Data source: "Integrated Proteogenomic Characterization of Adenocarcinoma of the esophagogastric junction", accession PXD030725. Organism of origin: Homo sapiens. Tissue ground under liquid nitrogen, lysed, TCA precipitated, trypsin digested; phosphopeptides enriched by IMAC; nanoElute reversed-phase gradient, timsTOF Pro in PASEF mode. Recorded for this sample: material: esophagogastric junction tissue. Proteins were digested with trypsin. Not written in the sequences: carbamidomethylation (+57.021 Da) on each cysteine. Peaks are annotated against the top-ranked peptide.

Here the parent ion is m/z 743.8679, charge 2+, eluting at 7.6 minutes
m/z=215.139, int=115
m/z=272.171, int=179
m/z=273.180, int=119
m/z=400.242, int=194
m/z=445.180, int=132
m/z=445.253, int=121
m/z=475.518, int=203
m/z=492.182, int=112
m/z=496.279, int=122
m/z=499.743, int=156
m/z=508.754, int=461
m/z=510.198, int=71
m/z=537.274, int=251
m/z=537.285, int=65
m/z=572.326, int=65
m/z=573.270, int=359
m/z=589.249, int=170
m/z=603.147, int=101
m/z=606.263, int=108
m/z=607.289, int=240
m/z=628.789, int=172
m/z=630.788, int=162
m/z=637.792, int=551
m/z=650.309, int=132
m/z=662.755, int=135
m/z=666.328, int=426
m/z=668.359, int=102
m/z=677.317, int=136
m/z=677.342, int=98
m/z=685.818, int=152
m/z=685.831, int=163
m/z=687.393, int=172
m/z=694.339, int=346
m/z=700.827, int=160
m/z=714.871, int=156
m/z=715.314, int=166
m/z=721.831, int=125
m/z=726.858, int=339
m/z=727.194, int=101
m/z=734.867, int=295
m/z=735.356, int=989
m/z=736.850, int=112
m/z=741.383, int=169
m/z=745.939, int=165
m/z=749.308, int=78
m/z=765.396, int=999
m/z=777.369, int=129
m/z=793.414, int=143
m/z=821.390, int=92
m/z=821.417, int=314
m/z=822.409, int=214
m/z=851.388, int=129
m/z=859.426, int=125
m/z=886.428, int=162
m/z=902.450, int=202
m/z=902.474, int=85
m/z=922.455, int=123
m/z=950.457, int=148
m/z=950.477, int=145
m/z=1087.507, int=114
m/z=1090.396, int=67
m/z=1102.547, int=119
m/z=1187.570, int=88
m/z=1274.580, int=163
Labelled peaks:
ion	m/z
y2	272.171
y4	537.285
y5	666.328
y6	765.396
y7	902.450
y8 2+	508.754
y9 2+	573.270
y10	1274.580
y10 2+	637.792
y11 2+	694.339
b7	821.417
b8	950.457
b9	1087.507
y8-H2O 2+	499.743
y10-H2O 2+	628.789
y11-NH3 2+	685.831
a7	793.414
a8	922.455
precursor-H2O 2+	734.867
precursor-NH3 2+	735.356
What it could be:
1. VLEENHVEHQPR, 0.99
Precursor error: -7.5 ppm
Matched intensity: 51%
Neutral mass: 1485.721 Da